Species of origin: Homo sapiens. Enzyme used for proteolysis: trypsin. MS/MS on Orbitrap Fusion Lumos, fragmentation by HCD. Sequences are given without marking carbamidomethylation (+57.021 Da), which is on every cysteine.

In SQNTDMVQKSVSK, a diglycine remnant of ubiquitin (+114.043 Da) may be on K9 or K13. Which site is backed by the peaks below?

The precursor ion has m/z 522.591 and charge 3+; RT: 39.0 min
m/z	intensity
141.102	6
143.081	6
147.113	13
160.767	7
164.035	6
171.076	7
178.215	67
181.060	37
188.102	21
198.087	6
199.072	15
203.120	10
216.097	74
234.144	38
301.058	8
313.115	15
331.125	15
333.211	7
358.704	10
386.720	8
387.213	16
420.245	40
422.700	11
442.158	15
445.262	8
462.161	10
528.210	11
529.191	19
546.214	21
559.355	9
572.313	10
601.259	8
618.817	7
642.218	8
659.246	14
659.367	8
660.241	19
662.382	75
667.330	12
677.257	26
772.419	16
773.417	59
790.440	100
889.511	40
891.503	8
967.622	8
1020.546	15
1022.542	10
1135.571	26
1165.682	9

K9 is the site: SQNTDMVQK[GG]SVSK. Placement on K9 fits y1 at 147.113, y2 at 234.144 and y4 at 420.245; placement on K13 does not.

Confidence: secure
Peak identities: 147.113 (y1) | 234.144 (y2) | 333.211 (y3) | 420.245 (y4) | 662.382 (y5) | 790.440 (y6) | 889.511 (y7) | 445.262 (y7^2) | 1020.546 (y8) | 1135.571 (y9) | 618.817 (y10^2) | 216.097 (b2) | 546.214 (b5) | 677.257 (b6) | 772.419 (y6-18) | 773.417 (y6-17) | 386.720 (y6-18^2) | 387.213 (y6-17^2) | 667.330 (y11-17^2) | 198.087 (b2-18) | 199.072 (b2-17) | 313.115 (b3-17) | 528.210 (b5-18) | 529.191 (b5-17) | 659.246 (b6-18) | 188.102 (a2) | 331.125 (internal-NTD) | 462.161 (internal-NTDM)